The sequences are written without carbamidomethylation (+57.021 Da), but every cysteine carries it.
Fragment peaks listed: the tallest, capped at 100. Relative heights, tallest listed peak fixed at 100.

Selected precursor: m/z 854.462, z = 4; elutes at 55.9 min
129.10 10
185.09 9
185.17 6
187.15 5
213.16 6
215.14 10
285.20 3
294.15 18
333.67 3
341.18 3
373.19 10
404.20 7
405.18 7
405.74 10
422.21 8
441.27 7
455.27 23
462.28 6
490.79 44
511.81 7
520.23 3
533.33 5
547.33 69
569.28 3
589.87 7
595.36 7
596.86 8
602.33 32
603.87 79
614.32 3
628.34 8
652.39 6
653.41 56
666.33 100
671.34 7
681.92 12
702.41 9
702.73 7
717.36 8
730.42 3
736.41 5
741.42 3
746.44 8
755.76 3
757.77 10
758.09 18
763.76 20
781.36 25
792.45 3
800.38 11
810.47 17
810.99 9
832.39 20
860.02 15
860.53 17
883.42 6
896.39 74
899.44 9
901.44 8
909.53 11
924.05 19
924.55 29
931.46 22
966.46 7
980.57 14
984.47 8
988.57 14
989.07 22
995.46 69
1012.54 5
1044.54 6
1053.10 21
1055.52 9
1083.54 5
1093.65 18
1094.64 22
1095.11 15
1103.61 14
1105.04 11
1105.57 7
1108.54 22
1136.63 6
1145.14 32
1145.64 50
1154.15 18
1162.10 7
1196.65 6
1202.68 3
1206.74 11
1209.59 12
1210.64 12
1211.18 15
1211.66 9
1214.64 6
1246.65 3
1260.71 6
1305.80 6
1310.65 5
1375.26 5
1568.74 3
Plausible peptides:
1. KRPNGVSAVALLVGEKVQEETTLVDDPFQM(ox)K, very high
PTMs: oxidation on M30
Calculated monoisotopic mass: 3413.7865 Da
Explained intensity: 79%
Bonds covered: 24 of 30
Protein: Splicing factor C9orf78 (C9orf78, Q9NZ63)
Protein positions: 42-72
Order taken from the database: K1-R2, P3-V6, S7-A8, M30-K31
Identified fragments: y2 294.15; y3 422.21; y4 569.28; y5 666.33; y5²⁺ 333.67; y6 781.36; y7 896.39; y8 995.46; y9 1108.54; y10 1209.59; y11 1310.65; y13 1568.74; y18²⁺ 1055.52; y19²⁺ 1105.04; b2 285.20; b6 652.39; b8²⁺ 405.74; b9 909.53; b9²⁺ 455.27; b10 980.57; b10²⁺ 490.79; b11 1093.65; b11²⁺ 547.33; b12 1206.74; b12²⁺ 603.87; b13 1305.80; b13²⁺ 653.41; b14²⁺ 681.92; b15²⁺ 746.44; b16²⁺ 810.47; b17²⁺ 860.02; b18²⁺ 924.05; b19²⁺ 988.57; b20²⁺ 1053.10; b20³⁺ 702.41; b21²⁺ 1103.61; b22²⁺ 1154.15; b26²⁺ 1375.26; y1-H2O 129.10; y3-H2O 404.20; y3-NH3 405.18; y5-CH4SO 602.33; y6-CH4SO 717.36; y7-CH4SO 832.39; y8-CH4SO 931.46; y9-CH4SO 1044.54; b8-H2O 792.45; b12-NH3²⁺ 595.36; b21-NH3²⁺ 1095.11; b22-H2O²⁺ 1145.14; b22-NH3²⁺ 1145.64; int(LV-CO) 185.17; int(TL-CO) 187.15; int(LV) 213.16; int(TL) 215.14; int(PFQ) 373.19; int(PFQM(ox)) 520.23; b18²⁺+i 924.55; b19²⁺+i 989.07

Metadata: The sample was sourced from Homo sapiens. Enzyme used for proteolysis: trypsin. Fragmentation method: HCD.